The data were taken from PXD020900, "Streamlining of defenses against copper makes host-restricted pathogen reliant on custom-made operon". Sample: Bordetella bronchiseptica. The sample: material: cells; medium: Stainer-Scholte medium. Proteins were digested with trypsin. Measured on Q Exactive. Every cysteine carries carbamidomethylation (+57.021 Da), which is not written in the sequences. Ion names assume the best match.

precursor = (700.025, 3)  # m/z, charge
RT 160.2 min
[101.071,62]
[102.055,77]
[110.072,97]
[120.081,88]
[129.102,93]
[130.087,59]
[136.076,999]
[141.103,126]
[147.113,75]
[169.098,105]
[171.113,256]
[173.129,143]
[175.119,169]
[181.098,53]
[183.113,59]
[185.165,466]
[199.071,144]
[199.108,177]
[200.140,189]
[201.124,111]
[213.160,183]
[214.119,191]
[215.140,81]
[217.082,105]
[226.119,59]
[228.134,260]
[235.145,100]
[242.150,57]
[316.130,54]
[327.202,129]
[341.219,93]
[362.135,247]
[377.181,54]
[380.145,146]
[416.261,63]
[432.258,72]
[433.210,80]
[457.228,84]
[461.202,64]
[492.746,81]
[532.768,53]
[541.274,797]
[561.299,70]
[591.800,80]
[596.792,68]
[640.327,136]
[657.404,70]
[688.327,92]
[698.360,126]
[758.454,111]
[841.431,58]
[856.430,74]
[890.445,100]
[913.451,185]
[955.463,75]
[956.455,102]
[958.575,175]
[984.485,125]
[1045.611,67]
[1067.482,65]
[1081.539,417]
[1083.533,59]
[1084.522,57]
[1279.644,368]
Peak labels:
y1 +R 175.119
y4 +SGL 432.258
y5 +E 561.299
y6 +H 698.360
y8 +GT 856.430
y9 +G 913.451
y9++ 457.228
y10 +A 984.485
y10++ 492.746
y11 +P 1081.539
y11++ 541.274
y12++ +T 591.800
y13 +P 1279.644
y13++ 640.327
b2 +ES 217.082
b3 +Y 380.145
y11-NH3++ 532.768
b2-H2O 199.071
b3-H2O 362.135
b4-H2O 461.202
b6-H2O 688.327
a1 102.055
int. PA-CO 141.103
int. PA 169.098
int. GL 171.113
int. PT-H2O 181.098
int. PT 199.108
int. NL-CO 200.140
int. VN 214.119
int. PAG 226.119
int. NL 228.134
int. VNL 327.202
int. NLI 341.219
int. YVN 377.181
immonium H 110.072
immonium Y 136.076
Matches: {"ESYVNLIPTPAGGTHESGLR": "99%"}
Mods: none
Elemental formula: C91H144N26O31
Matched intensity: 70%
Cleavages seen: 12 of 19
Organism: Bordetella bronchiseptica
Order not fixed by the main ion series: E1-S2, V4-I7, G13-T14, S17-L19